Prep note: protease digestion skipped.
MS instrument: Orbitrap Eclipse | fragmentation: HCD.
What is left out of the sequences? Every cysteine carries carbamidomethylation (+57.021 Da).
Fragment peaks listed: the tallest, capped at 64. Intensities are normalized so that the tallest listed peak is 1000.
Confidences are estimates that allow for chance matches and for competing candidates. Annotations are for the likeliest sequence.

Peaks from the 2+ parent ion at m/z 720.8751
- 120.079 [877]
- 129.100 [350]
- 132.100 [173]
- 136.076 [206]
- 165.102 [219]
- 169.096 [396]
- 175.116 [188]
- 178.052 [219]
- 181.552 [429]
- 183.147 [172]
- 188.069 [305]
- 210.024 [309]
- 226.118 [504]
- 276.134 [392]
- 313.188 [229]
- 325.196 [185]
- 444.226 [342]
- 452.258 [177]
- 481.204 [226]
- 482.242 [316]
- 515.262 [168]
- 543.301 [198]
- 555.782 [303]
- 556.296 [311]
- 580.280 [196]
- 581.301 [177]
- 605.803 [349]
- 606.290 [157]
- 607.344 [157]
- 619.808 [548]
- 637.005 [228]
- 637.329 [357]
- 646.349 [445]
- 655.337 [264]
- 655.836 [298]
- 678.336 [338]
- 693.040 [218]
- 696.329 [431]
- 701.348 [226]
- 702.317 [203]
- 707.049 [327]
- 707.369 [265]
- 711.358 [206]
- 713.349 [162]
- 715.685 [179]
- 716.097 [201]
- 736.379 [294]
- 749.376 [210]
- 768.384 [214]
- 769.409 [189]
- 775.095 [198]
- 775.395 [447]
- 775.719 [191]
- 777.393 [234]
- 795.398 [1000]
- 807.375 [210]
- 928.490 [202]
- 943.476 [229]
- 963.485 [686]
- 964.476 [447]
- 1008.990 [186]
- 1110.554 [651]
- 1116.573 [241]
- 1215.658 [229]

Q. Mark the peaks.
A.
| m/z | ion |
|---|---|
| 132.100 | y1 |
| 646.349 | y6 |
| 452.258 | b4 |
| 581.301 | b5 |
| 696.329 | b6 |
| 795.398 | b7 |
| 963.485 | b9 |
| 482.242 | b9^2+ |
| 1110.554 | b10 |
| 555.782 | b10^2+ |
| 619.808 | b11^2+ |
| 655.337 | b12^2+ |
| 313.188 | y3-H2O |
| 777.393 | b7-H2O |
| 325.196 | a3 |
| 481.204 | internal HVED |
| 515.262 | internal PAFQA |
| 120.079 | F immonium |
| 655.836 | b12^2+ 13C |

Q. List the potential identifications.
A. {"SKHVEDVPAFQAL": "99%"}